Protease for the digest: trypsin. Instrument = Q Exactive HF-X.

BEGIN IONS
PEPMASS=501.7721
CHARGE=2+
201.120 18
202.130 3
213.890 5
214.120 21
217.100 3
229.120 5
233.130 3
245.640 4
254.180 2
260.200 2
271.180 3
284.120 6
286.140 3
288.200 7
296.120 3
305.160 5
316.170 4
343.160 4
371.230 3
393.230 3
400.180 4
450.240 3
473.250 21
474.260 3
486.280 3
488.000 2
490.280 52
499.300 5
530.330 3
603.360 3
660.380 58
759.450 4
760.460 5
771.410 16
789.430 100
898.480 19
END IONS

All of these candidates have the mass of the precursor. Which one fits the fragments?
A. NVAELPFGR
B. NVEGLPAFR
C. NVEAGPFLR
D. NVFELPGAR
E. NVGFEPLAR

Final answer: B, NVEGLPAFR. Number of matched b and y ions: 3 for A, 9 for B, 5 for C, 2 for D and 2 for E.

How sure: 99%
What each peak is: b2 at 214.12, internal VE at 229.12, y4^2 at 245.64, internal VEG at 286.14, y2-NH3 at 305.16, b3 at 343.16, y3 at 393.23, b4 at 400.18, y4-NH3 at 473.25, y4 at 490.28, y5 at 603.36, y6 at 660.38, y7-H2O at 771.41, y7 at 789.43